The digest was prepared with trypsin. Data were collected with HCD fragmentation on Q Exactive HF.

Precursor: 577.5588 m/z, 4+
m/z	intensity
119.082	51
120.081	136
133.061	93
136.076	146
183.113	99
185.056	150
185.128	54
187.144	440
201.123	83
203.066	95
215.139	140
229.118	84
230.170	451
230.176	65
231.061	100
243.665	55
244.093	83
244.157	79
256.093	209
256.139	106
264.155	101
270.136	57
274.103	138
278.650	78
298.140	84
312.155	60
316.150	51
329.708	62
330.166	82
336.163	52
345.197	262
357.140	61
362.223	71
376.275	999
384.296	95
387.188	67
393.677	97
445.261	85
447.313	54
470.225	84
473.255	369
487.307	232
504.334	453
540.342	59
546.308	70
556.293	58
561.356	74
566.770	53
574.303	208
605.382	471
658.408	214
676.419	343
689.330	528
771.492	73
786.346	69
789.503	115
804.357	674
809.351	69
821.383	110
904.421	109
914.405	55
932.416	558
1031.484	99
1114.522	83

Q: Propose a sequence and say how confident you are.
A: [TMT6plex]-DQTDDQVTIDSALATQK[TMT6plex]
Probability correct: 99%
Competing matches: none close

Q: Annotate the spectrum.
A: 376.275 is y1, 804.357 is b5, 932.416 is b6, 689.330 is b4, 605.382 is y3, 504.334 is y2, 230.170 is whole tag, 187.144 is int. TI-CO, 473.255 is b2, 676.419 is y4, 345.197 is b1, 487.307 is y2-NH3, 658.408 is y4-H2O, 256.093 is int. DSA-H2O, 574.303 is b3, 185.056 is int. DS-H2O, 215.139 is int. TI, 274.103 is int. DSA, 789.503 is y5, 904.421 is a6, 231.061 is int. DD, 1031.484 is b7, 183.113 is int. VT-H2O, 203.066 is int. DS, 445.261 is a2, 298.140 is int. IDS-H2O, 229.118 is int. ID, 201.123 is int. VT, 244.093 is int. DQ, 1114.522 is b8-H2O, 330.166 is int. TID, 244.157 is y2-NH3++, 771.492 is y5-H2O, 546.308 is a3, 786.346 is b5-H2O, 387.188 is int. IDSA, 329.708 is y4-H2O++, 312.155 is int. TID-H2O, 556.293 is b3-H2O, 914.405 is b6-H2O, 185.128 is int. AL, 316.150 is int. IDS

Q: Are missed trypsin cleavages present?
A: None were missed.